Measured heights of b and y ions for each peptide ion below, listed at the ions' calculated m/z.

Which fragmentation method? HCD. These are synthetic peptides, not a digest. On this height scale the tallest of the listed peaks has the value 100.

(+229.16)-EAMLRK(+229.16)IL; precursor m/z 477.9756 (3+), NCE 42
132.102	16% [y1]
245.186	8% [y2]
359.213	41% [b1]
379.776	5% [y4^2]
415.741	22% [b5^2]
430.250	100% [b2]
436.318	5% [y5^2]
537.357	30% [y7^2]
561.290	84% [b3]
674.374	19% [b4]
830.476	12% [b5]

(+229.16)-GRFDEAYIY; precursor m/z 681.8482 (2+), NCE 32
182.081	8% [y1]
295.165	8% [y2]
353.198	33% [b4^2]
417.719	16% [b5^2]
443.293	2% [b2]
453.238	22% [b6^2]
534.769	100% [b7^2]
591.311	47% [b8^2]
705.388	8% [b4]
834.431	6% [b5]
905.468	17% [b6]
1068.531	40% [b7]
1181.615	4% [b8]

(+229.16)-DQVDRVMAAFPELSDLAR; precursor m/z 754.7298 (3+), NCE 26
359.240	100% [y3]
681.856	100% [b10^2]
788.419	100% [y14^2]
952.475	100% [b15^2]

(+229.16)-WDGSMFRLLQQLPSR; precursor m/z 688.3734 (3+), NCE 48
175.119	100% [y1]
262.151	15% [y2]
359.204	67% [y3]
416.250	21% [b1]
472.288	25% [y4]
531.276	54% [b2]
555.274	26% [b7^2]
588.298	21% [b3]
600.346	19% [y5]
611.816	9% [b8^2]
629.375	1% [y10^2]
668.358	12% [b9^2]
675.330	64% [b4]
728.405	23% [y6]
732.387	16% [b10^2]
766.922	16% [y13^2]
796.416	4% [b11^2]
806.370	36% [b5]
841.489	21% [y7]
953.439	11% [b6]
954.573	18% [y8]
1335.708	2% [b9]

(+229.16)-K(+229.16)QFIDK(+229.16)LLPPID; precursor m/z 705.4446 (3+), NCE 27
294.218	1% [b1^2]
344.182	4% [y3]
431.781	1% [b3^2]
441.234	79% [y4]
488.323	2% [b4^2]
545.837	7% [b5^2]
554.318	2% [y5]
724.466	2% [b6^2]
781.008	12% [b7^2]
837.550	100% [b8^2]
1024.660	1% [y7]

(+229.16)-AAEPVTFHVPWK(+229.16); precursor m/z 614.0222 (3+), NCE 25
330.208	4% [y3^2]
376.276	4% [y1]
379.742	1% [y4^2]
448.271	3% [y5^2]
501.287	3% [b3]
541.795	69% [b8^2]
562.355	2% [y2]
591.329	66% [b9^2]
659.408	100% [y3]
670.390	1% [y9^2]
697.408	3% [b5]
758.476	8% [y4]
798.456	5% [b6]
895.535	1% [y5]
945.524	16% [b7]
1082.583	1% [b8]

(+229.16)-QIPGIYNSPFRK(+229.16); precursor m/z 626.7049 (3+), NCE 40
120.081	3% [F immonium]
358.229	100% [b1]
376.276	24% [y1]
388.753	5% [y4^2]
432.269	3% [y5^2]
471.313	49% [b2]
532.377	1% [y2]
568.366	1% [b3]
570.822	5% [y7^2]
625.387	32% [b4]
627.364	22% [y8^2]
655.875	6% [y9^2]
704.401	76% [y10^2]
738.471	24% [b5]
751.919	2% [b11^2]
760.943	25% [y11^2]
776.498	7% [y4]
863.530	6% [y5]
901.534	7% [b6]
977.573	7% [y6]
1015.577	3% [b7]
1102.609	2% [b8]
1140.636	10% [y7]
1310.742	7% [y9]
1346.731	2% [b10]
1407.795	27% [y10]
1520.879	2% [y11]

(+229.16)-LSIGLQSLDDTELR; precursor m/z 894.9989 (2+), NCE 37
175.119	51% [y1]
288.203	71% [y2]
343.254	56% [b1]
417.246	5% [y3]
430.286	74% [b2]
518.293	100% [y4]
543.370	29% [b3]
600.392	44% [b4]
633.320	69% [y5]
713.476	32% [b5]
748.347	8% [y6]
841.534	28% [b6]
861.431	6% [y7]
928.567	17% [b7]
948.463	16% [y8]
1041.651	6% [b8]
1076.522	10% [y9]
1156.677	21% [b9]
1189.606	9% [y10]
1246.627	37% [y11]
1271.704	20% [b10]
1359.711	14% [y12]
1372.752	3% [b11]
1446.743	40% [y13]
1501.795	9% [b12]
1614.879	8% [b13]

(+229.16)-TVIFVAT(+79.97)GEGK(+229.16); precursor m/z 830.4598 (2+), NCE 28
331.218	43% [b1]
376.276	59% [y1]
430.286	71% [b2]
433.297	56% [y2]
543.370	78% [b3]
562.340	9% [y3]
619.361	100% [y4]
690.439	57% [b4]
789.507	53% [b5]
860.544	28% [b6]
871.412	9% [y6]
1117.549	10% [y8]
1230.633	6% [y9]

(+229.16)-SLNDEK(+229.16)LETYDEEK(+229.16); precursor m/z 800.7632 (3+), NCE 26
317.202	11% [b1]
376.276	24% [y1]
430.286	8% [b2]
505.318	19% [y2]
544.329	5% [b3]
573.332	26% [b6^2]
629.874	27% [b7^2]
634.361	61% [y3]
659.356	68% [b4]
694.395	76% [b8^2]
744.919	32% [b9^2]
749.388	23% [y4]
788.399	13% [b5]
806.945	27% [y9^2]
826.451	22% [b10^2]
871.467	100% [y10^2]
883.964	99% [b11^2]
912.451	17% [y5]
928.980	8% [y11^2]
948.486	24% [b12^2]
986.002	15% [y12^2]
1013.007	26% [b13^2]
1013.499	52% [y6]
1042.544	14% [y13^2]
1142.542	13% [y7]
1255.625	7% [y8]
1258.741	1% [b7]

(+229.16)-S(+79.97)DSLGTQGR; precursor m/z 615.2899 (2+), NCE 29
175.119	49% [y1]
232.140	16% [y2]
360.199	8% [y3]
397.169	26% [b1]
512.195	73% [b2]
518.268	28% [y5]
599.228	9% [b3]
631.352	18% [y6]
718.384	100% [y7]
833.411	22% [y8]
998.439	11% [b7]
1055.461	14% [b8]

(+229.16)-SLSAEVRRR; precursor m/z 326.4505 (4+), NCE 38
175.119	34% [y1]
196.135	6% [y4^3]
239.149	4% [y5^3]
293.698	5% [y4^2]
317.202	100% [b1]
358.220	2% [y5^2]
393.738	7% [y6^2]
430.286	20% [b2]
437.254	6% [y7^2]
517.318	6% [b3]
717.398	2% [b5]

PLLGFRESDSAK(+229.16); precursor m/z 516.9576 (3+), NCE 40
211.144	53% [b2]
376.276	82% [y1]
447.313	18% [y2]
511.277	7% [y7^2]
534.345	58% [y3]
584.812	8% [y8^2]
613.322	49% [y9^2]
649.372	13% [y4]
669.864	100% [y10^2]
726.406	56% [y11^2]
736.404	27% [y5]
865.446	24% [y6]

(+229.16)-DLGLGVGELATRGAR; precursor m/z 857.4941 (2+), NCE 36
175.119	21% [y1]
303.178	8% [y3]
345.197	24% [b1]
458.281	10% [b2]
459.279	2% [y4]
515.303	14% [b3]
543.804	3% [y11^2]
628.387	12% [b4]
628.857	5% [y13^2]
685.408	100% [b5]
706.409	6% [b12^2]
744.448	8% [y7]
770.438	7% [b14^2]
784.477	8% [b6]
841.498	5% [b7]
930.512	8% [y9]
970.541	10% [b8]
1083.625	5% [b9]
1086.601	7% [y11]
1154.662	6% [b10]
1256.707	4% [y13]
1369.791	7% [y14]
1539.869	7% [b14]